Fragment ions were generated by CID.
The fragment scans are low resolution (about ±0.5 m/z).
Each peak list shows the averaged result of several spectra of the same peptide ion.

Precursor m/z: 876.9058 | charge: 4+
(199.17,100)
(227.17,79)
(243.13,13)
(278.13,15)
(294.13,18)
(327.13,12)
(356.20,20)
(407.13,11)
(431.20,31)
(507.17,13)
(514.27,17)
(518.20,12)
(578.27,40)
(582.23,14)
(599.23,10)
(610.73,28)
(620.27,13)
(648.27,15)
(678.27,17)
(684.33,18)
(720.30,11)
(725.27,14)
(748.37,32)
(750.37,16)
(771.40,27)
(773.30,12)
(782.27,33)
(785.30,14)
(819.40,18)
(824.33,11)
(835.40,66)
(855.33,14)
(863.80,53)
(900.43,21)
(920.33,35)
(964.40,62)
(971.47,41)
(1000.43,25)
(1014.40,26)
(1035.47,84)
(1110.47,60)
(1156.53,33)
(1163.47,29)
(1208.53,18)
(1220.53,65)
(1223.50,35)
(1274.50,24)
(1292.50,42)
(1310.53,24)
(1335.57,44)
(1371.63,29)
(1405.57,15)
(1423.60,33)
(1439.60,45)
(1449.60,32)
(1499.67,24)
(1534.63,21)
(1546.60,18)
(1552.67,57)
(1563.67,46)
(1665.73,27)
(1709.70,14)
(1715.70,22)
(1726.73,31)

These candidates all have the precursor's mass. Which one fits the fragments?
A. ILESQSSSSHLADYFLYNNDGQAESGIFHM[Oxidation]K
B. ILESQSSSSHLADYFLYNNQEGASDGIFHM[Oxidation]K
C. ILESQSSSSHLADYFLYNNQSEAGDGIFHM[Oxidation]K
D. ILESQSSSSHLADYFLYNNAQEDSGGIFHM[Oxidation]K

Answer: A (ILESQSSSSHLADYFLYNNDGQAESGIFHM[Oxidation]K).

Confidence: very high, 99%
Fragment annotation: y(2) +M[Oxidation]K 294.13 | y(3) +H 431.20 | y(4) +F 578.27 | y(6) +GI 748.37 | y(7) +S 835.40 | y(8) +E 964.40 | y(9) +A 1035.47 | y(9)++ 518.20 | y(10) +Q 1163.47 | y(10)++ 582.23 | y(11) +G 1220.53 | y(11)++ 610.73 | y(12) +D 1335.57 | y(13) +N 1449.60 | y(13)++ 725.27 | y(14) +N 1563.67 | y(14)++ 782.27 | y(15) +Y 1726.73 | y(15)++ 863.80 | y(16)++ +L 920.33 | b(2) +IL 227.17 | b(3) +E 356.20 | b(13)++ 678.27 | b(15) +YF 1665.73 | b(17)++ +LY 971.47 | y(14)-NH3 1546.60 | y(15)-NH3 1709.70 | y(24)-H2O++ 1371.63 | b(15)-H2O++ 824.33 | a(2) 199.17 | y(15)-NH3++ or y(15)-H2O++ 855.33